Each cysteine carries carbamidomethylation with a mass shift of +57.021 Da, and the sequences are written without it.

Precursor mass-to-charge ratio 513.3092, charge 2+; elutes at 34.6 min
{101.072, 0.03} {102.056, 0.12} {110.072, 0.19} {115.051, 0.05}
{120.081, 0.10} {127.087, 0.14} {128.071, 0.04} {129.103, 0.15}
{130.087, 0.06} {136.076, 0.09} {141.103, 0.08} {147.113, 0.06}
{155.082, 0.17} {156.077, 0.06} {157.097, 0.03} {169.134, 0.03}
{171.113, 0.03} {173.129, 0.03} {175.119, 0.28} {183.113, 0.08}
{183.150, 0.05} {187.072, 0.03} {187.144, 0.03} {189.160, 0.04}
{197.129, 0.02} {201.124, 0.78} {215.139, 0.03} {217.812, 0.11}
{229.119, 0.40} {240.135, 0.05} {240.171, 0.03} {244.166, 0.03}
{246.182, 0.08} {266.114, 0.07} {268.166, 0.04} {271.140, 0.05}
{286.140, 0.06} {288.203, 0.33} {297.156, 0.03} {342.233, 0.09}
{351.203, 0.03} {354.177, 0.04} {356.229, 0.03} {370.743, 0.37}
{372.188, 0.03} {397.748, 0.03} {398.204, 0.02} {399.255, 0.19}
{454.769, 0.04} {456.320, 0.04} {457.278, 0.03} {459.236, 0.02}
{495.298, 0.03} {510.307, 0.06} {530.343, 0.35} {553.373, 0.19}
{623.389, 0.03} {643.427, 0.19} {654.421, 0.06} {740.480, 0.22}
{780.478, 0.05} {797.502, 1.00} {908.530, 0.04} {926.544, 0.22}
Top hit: VEGPLK[GG]IR
Assignment confidence: 99%
Modified residues: a diglycine remnant of ubiquitin on K6
Molecular formula: C45H80N14O13
Calculated monoisotopic mass: 1024.6029 Da
Precursor mass error: +0.9 ppm
Backbone bonds with an ion: 7 of 7
Protein: ATP-binding cassette sub-family D member 1 (ABCD1, P33897)
Explained peaks: y(6) 797.502, a(2) 201.124, b(2) 229.119, y(5)++ 370.743, y(3) 530.343, y(2) 288.203, y(1) 175.119, y(7) 926.544, y(5) 740.480, y(4) 643.427, y(6)++ 399.255, int GP 155.082, int GP-CO 127.087, immonium E 102.056, int GPLK[GG] 510.307, b(3) 286.140, y(6)-NH3 780.478, int GPL 268.166, y(7)-H2O 908.530, y(7)-H2O++ 454.769, int LK[GG] 356.229, int EG 187.072

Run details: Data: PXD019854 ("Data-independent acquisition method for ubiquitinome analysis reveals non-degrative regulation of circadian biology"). Taxon: Homo sapiens. Conditions of this sample: strain: U2OS; material: cells; treatment: MG132 (proteasome inhibitor); dose: 10 µM; time: 4 h; medium: DMEM with 10% fetal bovine serum; extract: diGly (K-ε-GG) antibody enrichment; fraction: pool P2. Protein cleavage by trypsin. The peptide ions were fragmented by HCD; the mass spectrometer was Q Exactive.